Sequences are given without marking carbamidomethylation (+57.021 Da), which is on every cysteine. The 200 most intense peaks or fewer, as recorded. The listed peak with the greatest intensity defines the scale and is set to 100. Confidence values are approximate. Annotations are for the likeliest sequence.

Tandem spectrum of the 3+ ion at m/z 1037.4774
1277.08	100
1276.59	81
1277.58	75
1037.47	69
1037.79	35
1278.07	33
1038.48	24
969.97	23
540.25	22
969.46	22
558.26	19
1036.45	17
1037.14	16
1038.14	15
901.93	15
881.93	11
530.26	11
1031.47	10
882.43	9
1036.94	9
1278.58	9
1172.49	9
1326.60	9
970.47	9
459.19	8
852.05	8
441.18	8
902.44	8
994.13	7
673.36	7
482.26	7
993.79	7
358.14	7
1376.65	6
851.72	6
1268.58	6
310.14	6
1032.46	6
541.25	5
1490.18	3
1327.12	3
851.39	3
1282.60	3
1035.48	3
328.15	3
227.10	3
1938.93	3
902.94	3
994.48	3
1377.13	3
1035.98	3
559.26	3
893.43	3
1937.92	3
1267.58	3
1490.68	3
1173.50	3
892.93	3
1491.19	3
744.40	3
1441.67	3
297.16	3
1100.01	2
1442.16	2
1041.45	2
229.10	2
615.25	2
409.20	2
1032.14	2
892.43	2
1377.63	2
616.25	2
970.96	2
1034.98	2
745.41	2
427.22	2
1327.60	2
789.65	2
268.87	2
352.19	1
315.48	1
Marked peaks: [(673.36, "y6"), (744.40, "y7"), (530.26, "y10^2"), (892.43, "y17^2"), (1937.92, "y19"), (969.46, "y19^2"), (1034.98, "y20^2"), (1276.59, "y24^2"), (1376.65, "y26^2"), (229.10, "b2"), (358.14, "b3"), (459.19, "b4"), (558.26, "b5"), (1041.45, "b9"), (1172.49, "b10"), (1267.58, "y24-H2O^2"), (441.18, "b4-H2O"), (540.25, "b5-H2O"), (1031.47, "parent-NH3^3"), (1037.14, "parent^3"), (227.10, "PE internal"), (310.14, "PET-H2O internal"), (328.15, "PET internal"), (427.22, "PETV internal"), (615.25, "PQEEM internal"), (541.25, "b5-H2O 13C"), (559.26, "b5 13C"), (616.25, "PQEEM internal 13C"), (745.41, "y7 13C"), (892.93, "y17^2 13C"), (893.43, "y17^2 13C2"), (969.97, "y19^2 13C"), (970.47, "y19^2 13C2"), (1035.48, "y20^2 13C"), (1035.98, "y20^2 13C2"), (1037.47, "parent^3 13C"), (1173.50, "b10 13C"), (1277.08, "y24^2 13C"), (1277.58, "y24^2 13C2"), (1278.07, "y24^2 13C3"), (1938.93, "y19 13C")]
Plausible peptides: {"MPETVPQEEMPGPPLNSESGEEAPTGRDK isolated at M+1": 0.90}
PTMs: none
Chemical formula: C129H205N35O50S2
Measured neutral mass: 3109.410 Da (M+1 peak)
Residues the ladder does not order: M1-P2, P6-E9, P11-G12, P13-S19, G20-E22, P24-K29

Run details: Sample origin: Homo sapiens. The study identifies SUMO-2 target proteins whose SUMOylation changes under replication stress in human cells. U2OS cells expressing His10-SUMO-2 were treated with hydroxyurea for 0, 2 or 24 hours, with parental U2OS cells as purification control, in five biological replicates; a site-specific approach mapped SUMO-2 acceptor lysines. Sample details: strain: U2OS; treatment: untreated; time: 0 h; extract: His10-SUMO-2 conjugate purification (denaturing). The digest was prepared with trypsin. For these spectra the fragmentation method was HCD.